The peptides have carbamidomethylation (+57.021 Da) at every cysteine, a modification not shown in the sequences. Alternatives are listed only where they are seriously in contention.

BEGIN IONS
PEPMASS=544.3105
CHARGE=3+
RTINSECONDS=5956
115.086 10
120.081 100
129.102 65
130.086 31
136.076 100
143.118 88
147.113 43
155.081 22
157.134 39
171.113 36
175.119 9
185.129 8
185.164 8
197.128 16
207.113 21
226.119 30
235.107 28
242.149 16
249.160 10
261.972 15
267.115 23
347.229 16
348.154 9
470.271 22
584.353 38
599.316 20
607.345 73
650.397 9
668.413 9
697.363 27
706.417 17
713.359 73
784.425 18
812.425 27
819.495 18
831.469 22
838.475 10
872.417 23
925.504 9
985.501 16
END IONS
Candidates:
1. REALENVLVPYSLK - secure
Elemental formula: C74H123N19O22 | Calculated mass: 1629.9090 Da | Mass error: +0.4 ppm | Intensity explained: 46% | Protein's organism: Helicobacter pylori | Precursor neutral mass: 1629.910 Da | Residues the ladder does not order: R1-L4, P10-Y11, S12-L13
Fragment annotation: 147.113 = y1 | 347.229 = y3 | 607.345 = y5 | 706.417 = y6 | 819.495 = y7 | 470.271 = b4 | 599.316 = b5 | 713.359 = b6 | 812.425 = b7 | 925.504 = b8 | 129.102 = y1-H2O | 130.086 = y1-NH3 | 784.425 = a7 | 348.154 = int. PYS | 136.076 = Y immonium

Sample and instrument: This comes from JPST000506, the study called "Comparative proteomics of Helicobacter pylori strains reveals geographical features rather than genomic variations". Protease for the digest: trypsin.